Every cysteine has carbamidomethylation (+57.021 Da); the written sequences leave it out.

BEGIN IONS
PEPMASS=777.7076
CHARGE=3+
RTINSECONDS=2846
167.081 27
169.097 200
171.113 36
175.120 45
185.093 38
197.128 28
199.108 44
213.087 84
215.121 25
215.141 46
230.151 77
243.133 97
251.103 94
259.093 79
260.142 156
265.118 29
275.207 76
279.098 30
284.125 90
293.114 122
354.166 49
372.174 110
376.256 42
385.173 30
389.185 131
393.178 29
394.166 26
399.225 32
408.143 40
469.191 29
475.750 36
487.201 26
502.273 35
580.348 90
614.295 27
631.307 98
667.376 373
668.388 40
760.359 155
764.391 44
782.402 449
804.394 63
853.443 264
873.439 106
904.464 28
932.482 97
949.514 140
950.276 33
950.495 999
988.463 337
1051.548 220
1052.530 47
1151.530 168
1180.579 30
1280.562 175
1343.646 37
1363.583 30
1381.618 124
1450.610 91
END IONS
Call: MKELEELDYETPAN(+0.98)SGFTKK (99%)
PTMs: deamidation on N14; Elemental formula: C102H159N23O37S; Error: +0.9 ppm; Explained intensity: 86%; Backbone bonds with an ion: 16 of 19
Peaks accounted for:
ion	m/z
internal-PA	169.097
internal-TP-CO	171.113
internal-TP	199.108
internal-EL-CO	215.141
internal-TK	230.151
internal-EL	243.133
internal-DY-CO	251.103
internal-EE	259.093
b2	260.142
internal-YE-CO	265.118
y2	275.207
internal-DY	279.098
internal-PAN(+0.98)	284.125
internal-YE	293.114
b6-NH3(2+)	372.174
y3	376.256
internal-TPAN(+0.98)	385.173
b3	389.185
internal-SGFT	393.178
internal-DYE	408.143
y9(2+)	475.750
internal-EELD	487.201
b4	502.273
y5	580.348
b5-NH3	614.295
b5	631.307
y6	667.376
b6	760.359
y7-H2O	764.391
y7	782.402
y8	853.443
b7	873.439
y9-H2O	932.482
y9	950.495
b8	988.463
y10	1051.548
b9	1151.530
y11	1180.579
b10	1280.562
y12	1343.646
b11	1381.618

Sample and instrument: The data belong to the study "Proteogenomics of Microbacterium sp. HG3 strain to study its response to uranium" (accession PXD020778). Sample species: Microbacterium sp. The protease used was trypsin. Data acquired on Q Exactive HF.